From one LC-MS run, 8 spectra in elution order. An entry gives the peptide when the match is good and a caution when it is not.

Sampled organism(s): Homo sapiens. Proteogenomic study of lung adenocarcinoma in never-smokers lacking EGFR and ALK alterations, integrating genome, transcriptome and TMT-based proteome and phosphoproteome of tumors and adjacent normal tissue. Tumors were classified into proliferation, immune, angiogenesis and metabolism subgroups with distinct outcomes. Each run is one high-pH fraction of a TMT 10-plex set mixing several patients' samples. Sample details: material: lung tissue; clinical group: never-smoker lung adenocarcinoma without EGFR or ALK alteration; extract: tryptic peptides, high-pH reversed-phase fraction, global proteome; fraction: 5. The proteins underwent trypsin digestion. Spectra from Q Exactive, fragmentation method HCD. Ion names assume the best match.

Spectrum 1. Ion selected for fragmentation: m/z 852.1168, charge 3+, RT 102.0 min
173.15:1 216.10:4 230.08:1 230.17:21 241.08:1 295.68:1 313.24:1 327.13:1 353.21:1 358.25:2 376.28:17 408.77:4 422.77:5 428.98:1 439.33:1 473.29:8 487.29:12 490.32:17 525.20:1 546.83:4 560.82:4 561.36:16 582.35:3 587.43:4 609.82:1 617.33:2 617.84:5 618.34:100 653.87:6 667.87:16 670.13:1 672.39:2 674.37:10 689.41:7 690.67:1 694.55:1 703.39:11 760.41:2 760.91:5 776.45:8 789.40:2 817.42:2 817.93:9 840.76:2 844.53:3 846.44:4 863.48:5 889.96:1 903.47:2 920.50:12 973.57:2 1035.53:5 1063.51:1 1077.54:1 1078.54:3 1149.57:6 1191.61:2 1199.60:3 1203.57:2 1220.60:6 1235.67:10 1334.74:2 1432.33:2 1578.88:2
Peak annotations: 216.10 = internal-SQ, 230.08 = internal-NN[Deamidated], 230.17 = tag ion, 358.25 = b2 2+, 376.28 = y1, 422.77 = b3 2+, 473.29 = y2-NH3, 487.29 = b4 2+, 490.32 = y2, 560.82 = b5 2+, 561.36 = y3, 587.43 = b1, 609.82 = b6-NH3 2+, 618.34 = b6 2+, 667.87 = b7 2+, 672.39 = y4-NH3, 689.41 = y4, 703.39 = b8 2+, 760.41 = b9 2+, 776.45 = y5, 817.93 = b10 2+, 844.53 = b3, 846.44 = b11 2+, 863.48 = y6, 889.96 = b12 2+, 903.47 = y7-NH3, 920.50 = y7, 973.57 = b4, 1035.53 = y8, 1149.57 = y9, 1203.57 = y10-NH3, 1220.60 = y10, 1235.67 = b6, 1334.74 = b7
Rank 1: [TMT6plex]-K[TMT6plex]QEEFDVANN[Deamidated]GSSQANK[TMT6plex]
Est. probability: 99%
Other possibilities: none close
Molecular formula: C100[13C]12H179N26[15N]3O38
Share of listed intensity explained: 82%
Organism: Homo sapiens

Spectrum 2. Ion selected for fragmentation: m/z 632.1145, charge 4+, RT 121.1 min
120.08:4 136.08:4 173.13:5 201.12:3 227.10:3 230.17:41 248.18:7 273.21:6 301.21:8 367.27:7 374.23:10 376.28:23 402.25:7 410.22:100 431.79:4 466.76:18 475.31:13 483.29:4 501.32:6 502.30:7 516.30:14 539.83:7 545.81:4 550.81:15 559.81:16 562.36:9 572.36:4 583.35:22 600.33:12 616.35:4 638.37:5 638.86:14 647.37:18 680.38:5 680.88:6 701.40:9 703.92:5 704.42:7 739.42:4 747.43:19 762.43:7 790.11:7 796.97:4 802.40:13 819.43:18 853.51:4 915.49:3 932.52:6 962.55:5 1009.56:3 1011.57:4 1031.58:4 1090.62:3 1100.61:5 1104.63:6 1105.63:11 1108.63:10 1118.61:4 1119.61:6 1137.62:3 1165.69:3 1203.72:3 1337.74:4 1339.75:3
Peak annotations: 120.08 = Imm-F, 173.13 = internal-SI-CO, 201.12 = internal-SI, 230.17 = tag ion, 367.27 = y2 2+, 376.28 = y1, 410.22 = b5 2+, 431.79 = y3 2+, 466.76 = b6 2+, 475.31 = y4 2+, 483.29 = b2-NH3, 516.30 = b7 2+, 539.83 = y5 2+, 550.81 = b8-H2O 2+, 559.81 = b8 2+, 583.35 = y6 2+, 616.35 = b9 2+, 638.37 = y7-H2O 2+, 638.86 = y7-NH3 2+, 680.38 = b10 2+, 680.88 = b10 2+ isotope, 703.92 = y8 2+, 704.42 = y8 2+ isotope, 747.43 = y9 2+, 796.97 = y10 2+, 802.40 = b5-NH3, 819.43 = b5, 853.51 = y11 2+, 915.49 = b6-NH3, 932.52 = b6, 1031.58 = b7, 1090.62 = a8, 1100.61 = b8-H2O, 1118.61 = b8, 1119.61 = b8 isotope, 1165.69 = y6
Rank 1: [TMT6plex]-RNFGDLVSIQSESEK[TMT6plex]K[TMT6plex] picked at isotope +1
Est. probability: 99%
Other possibilities: none close
Molecular formula: C102[13C]12H189N26[15N]3O34
Share of listed intensity explained: 70%
Organism: Homo sapiens

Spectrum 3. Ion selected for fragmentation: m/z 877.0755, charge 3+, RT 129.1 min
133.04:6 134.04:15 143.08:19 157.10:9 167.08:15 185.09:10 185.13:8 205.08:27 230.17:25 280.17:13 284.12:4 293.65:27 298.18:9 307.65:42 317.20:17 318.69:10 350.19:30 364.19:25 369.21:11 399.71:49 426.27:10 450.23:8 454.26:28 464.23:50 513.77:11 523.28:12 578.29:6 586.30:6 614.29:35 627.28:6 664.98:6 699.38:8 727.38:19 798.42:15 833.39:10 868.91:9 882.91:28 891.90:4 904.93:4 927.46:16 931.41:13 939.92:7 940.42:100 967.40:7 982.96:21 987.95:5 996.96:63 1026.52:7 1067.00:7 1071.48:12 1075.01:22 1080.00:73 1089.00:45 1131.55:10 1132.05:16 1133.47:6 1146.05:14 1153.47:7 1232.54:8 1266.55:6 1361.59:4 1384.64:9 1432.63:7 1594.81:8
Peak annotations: 133.04 = Imm-C(cam), 134.04 = y1, 205.08 = y2, 230.17 = tag ion, 280.17 = internal-LPS-H2O, 284.12 = internal-PAD, 298.18 = internal-LPS, 307.65 = b3 2+, 317.20 = b1, 364.19 = b4 2+, 369.21 = internal-PSLA, 399.71 = b5 2+, 426.27 = a2, 454.26 = b2, 464.23 = b6 2+, 513.77 = b7 2+, 578.29 = b8 2+, 586.30 = a3, 614.29 = b3, 699.38 = a4, 727.38 = b4, 798.42 = b5, 927.46 = b6, 1026.52 = b7, 1384.64 = b10
Rank 1: [TMT6plex]-SHC[Carbamidomethyl]IAEVENDEM[Oxidation]PADLPSLAAD
Est. probability: 80%
Other possibilities: none close

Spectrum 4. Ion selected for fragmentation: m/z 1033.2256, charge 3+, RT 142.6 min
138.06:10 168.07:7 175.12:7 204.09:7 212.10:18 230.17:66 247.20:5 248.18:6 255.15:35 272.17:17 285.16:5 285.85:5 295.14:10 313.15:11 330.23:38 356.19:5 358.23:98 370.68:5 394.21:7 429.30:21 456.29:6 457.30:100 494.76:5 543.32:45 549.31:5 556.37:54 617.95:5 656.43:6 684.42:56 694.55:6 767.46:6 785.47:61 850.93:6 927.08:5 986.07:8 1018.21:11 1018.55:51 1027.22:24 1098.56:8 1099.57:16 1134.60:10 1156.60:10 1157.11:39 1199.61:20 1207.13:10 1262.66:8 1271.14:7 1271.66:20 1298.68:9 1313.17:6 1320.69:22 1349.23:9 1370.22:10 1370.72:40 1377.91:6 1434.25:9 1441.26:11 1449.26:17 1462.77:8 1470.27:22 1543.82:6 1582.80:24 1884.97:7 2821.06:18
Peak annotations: 175.12 = y1, 212.10 = internal-PN, 230.17 = tag ion, 255.15 = y2-NH3, 272.17 = y2, 295.14 = internal-TPN-H2O, 313.15 = internal-TPN, 330.23 = a1, 356.19 = y3-NH3, 358.23 = b1, 429.30 = a2, 457.30 = b2, 543.32 = y5, 556.37 = b3, 656.43 = a4, 684.42 = b4, 767.46 = b5-H2O, 785.47 = b5, 850.93 = y16 2+, 1027.22 = precursor-NH3 3+, 1098.56 = y11, 1099.57 = y21-NH3 2+, 1156.60 = y22 2+, 1157.11 = y22 2+ isotope, 1199.61 = y12, 1207.13 = y23 2+, 1271.14 = y24 2+, 1320.69 = y25 2+, 1370.22 = y26 2+, 1370.72 = y26 2+ isotope, 1582.80 = y15-NH3
Rank 1: [TMT6plex]-QVVQTPNTVLSTPFRTPSNGAEGLTPR picked at isotope +1
Est. probability: 90%
Other possibilities: none close
Molecular formula: C132[13C]4H223N38[15N]O43
Share of listed intensity explained: 73%
Organism: Homo sapiens

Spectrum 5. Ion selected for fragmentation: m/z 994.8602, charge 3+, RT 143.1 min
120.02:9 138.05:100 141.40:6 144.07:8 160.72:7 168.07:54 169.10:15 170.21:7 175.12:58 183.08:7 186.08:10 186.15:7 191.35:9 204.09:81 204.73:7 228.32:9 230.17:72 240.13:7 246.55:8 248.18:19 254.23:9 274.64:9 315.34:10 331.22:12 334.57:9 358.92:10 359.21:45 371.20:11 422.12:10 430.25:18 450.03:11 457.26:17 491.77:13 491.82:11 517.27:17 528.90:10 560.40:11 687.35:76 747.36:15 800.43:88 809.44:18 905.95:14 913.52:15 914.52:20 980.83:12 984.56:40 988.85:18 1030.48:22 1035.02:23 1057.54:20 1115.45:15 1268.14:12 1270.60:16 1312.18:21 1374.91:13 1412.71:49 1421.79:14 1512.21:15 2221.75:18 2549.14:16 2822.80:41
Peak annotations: 175.12 = y1, 230.17 = tag ion, 240.13 = internal-APA, 331.22 = a1, 359.21 = b1, 371.20 = y3-NH3, 430.25 = b2, 517.27 = y4, 687.35 = b5, 747.36 = y6, 800.43 = b6, 905.95 = y17 2+, 913.52 = b7, 914.52 = b7 isotope, 984.56 = b8, 1030.48 = y9
Rank 1: [TMT6plex]-EAGAELLAVSAPALQGSRPGETEENVR picked at isotope +2
Est. probability: 90%
Other possibilities: none close
Molecular formula: C123[13C]4H211N36[15N]O45
Share of listed intensity explained: 39%
Organism: Homo sapiens

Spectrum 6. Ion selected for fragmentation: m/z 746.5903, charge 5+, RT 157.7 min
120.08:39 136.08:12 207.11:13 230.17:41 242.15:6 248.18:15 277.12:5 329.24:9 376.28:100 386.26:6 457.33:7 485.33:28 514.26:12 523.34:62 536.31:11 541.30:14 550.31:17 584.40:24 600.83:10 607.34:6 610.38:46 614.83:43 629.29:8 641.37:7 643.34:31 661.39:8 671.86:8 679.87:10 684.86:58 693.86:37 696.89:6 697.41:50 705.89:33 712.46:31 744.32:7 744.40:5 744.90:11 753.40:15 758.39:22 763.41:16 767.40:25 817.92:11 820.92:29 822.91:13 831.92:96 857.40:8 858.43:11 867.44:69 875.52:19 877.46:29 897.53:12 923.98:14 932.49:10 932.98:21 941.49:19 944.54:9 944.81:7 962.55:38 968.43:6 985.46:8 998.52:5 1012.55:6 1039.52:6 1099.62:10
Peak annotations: 120.08 = Imm-F, 136.08 = Imm-Y, 230.17 = tag ion, 242.15 = internal-IQ, 277.12 = internal-FE, 329.24 = b1, 376.28 = y1, 386.26 = b2, 457.33 = a3, 485.33 = b3, 514.26 = internal-DERI, 523.34 = y2, 541.30 = b8-H2O 2+, 550.31 = b8 2+, 584.40 = b4, 610.38 = y3, 614.83 = b9 2+, 641.37 = y9 2+, 643.34 = b10 2+, 684.86 = b11-H2O 2+, 693.86 = b11 2+, 696.89 = y10-H2O 2+, 697.41 = y4, 705.89 = y10 2+, 712.46 = b5, 758.39 = b12-H2O 2+, 763.41 = y11 2+, 767.40 = b12 2+, 820.92 = y12 2+, 822.91 = b13-H2O 2+, 831.92 = b13 2+, 858.43 = b14-H2O 2+, 867.44 = b14 2+, 875.52 = b6, 877.46 = y13 2+, 897.53 = y6, 923.98 = b15 2+, 932.49 = y14-H2O 2+, 932.98 = y14-NH3 2+, 941.49 = y14 2+, 944.54 = b7-H2O, 962.55 = b7, 1012.55 = y7, 1099.62 = b8
Rank 1: [TMT6plex]-VGVVQYSHEGTFEAIQLDDERIDSLSSFK[TMT6plex] picked at isotope +1
Est. probability: 99%
Other possibilities: none close
Molecular formula: C160[13C]8H261N39[15N]2O54
Share of listed intensity explained: 87%
Organism: Homo sapiens

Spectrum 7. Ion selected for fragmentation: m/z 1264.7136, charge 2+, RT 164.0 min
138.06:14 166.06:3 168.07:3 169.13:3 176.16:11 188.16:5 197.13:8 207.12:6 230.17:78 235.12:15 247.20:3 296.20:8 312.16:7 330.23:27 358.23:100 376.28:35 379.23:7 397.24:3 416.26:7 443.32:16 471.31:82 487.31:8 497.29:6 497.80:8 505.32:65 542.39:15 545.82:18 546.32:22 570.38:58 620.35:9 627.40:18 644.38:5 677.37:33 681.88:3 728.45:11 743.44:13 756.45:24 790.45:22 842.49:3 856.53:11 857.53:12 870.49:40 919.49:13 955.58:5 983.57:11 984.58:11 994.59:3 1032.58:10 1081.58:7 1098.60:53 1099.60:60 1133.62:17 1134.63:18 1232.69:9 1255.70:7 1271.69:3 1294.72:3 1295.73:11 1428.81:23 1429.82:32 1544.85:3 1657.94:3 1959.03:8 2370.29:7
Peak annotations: 169.13 = internal-PV-CO, 197.13 = internal-PV, 230.17 = tag ion, 296.20 = internal-PVV, 312.16 = internal-DPV, 330.23 = a1, 358.23 = b1, 376.28 = y1, 397.24 = internal-PVVT, 443.32 = a2, 471.31 = b2, 487.31 = y2-H2O, 505.32 = y2, 542.39 = a3, 570.38 = b3, 620.35 = y3, 627.40 = b4, 677.37 = y4, 728.45 = a5, 756.45 = b5, 790.45 = y5, 842.49 = a6, 870.49 = b6, 919.49 = y6, 955.58 = a7, 983.57 = b7, 984.58 = b7 isotope, 1032.58 = y7, 1081.58 = b8-NH3, 1098.60 = b8, 1099.60 = b8 isotope, 1133.62 = y8, 1134.63 = y8 isotope, 1232.69 = y9, 1294.72 = b10, 1295.73 = b10 isotope, 1428.81 = y11, 1429.82 = y11 isotope
Rank 1: [TMT6plex]-QLVGENIDPVVTIEIGDEK[TMT6plex] picked at isotope +2
Est. probability: 99%
Other possibilities: none close
Molecular formula: C106[13C]8H190N24[15N]2O37
Share of listed intensity explained: 82%
Organism: Homo sapiens

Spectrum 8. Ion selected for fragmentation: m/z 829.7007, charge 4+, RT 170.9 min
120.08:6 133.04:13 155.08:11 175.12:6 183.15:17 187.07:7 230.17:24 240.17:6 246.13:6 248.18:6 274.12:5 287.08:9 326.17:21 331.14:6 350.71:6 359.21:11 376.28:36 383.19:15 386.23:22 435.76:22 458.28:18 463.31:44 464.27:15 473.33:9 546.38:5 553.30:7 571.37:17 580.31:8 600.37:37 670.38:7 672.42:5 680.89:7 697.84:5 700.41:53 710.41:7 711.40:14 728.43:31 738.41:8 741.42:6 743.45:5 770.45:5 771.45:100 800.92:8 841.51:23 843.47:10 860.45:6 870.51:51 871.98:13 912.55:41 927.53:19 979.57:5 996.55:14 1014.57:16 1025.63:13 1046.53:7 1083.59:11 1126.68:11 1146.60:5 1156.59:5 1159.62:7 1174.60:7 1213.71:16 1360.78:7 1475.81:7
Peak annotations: 120.08 = Imm-F, 133.04 = Imm-C(cam), 155.08 = internal-GP, 187.07 = internal-GE, 230.17 = tag ion, 246.13 = internal-C[Carbamidomethyl]L-CO, 274.12 = internal-C[Carbamidomethyl]L, 326.17 = internal-PID, 331.14 = internal-C[Carbamidomethyl]LG, 359.21 = b1, 376.28 = y1, 383.19 = internal-EVGP, 458.28 = b2, 463.31 = y2, 571.37 = b3, 600.37 = y3, 672.42 = a4, 680.89 = y10 2+, 700.41 = b4, 710.41 = y4-H2O, 711.40 = y4-NH3, 728.43 = y4, 738.41 = y11 2+, 743.45 = a5, 771.45 = b5, 841.51 = y5, 843.47 = y13 2+, 870.51 = b6, 871.98 = y14 2+, 912.55 = y6, 927.53 = b7, 996.55 = b8-H2O, 1014.57 = b8, 1025.63 = y7, 1126.68 = y8, 1146.60 = a9, 1156.59 = b9-H2O, 1174.60 = b9, 1213.71 = y9, 1360.78 = y10, 1475.81 = y11
Rank 1: [TMT6plex]-EVLEAVGSC[Carbamidomethyl]LGEVGPIDFSTIAIQHSK[TMT6plex] picked at isotope +1
Est. probability: 99%
Other possibilities: none close
Molecular formula: C141[13C]8H242N34[15N]2O46S
Share of listed intensity explained: 79%
Organism: Homo sapiens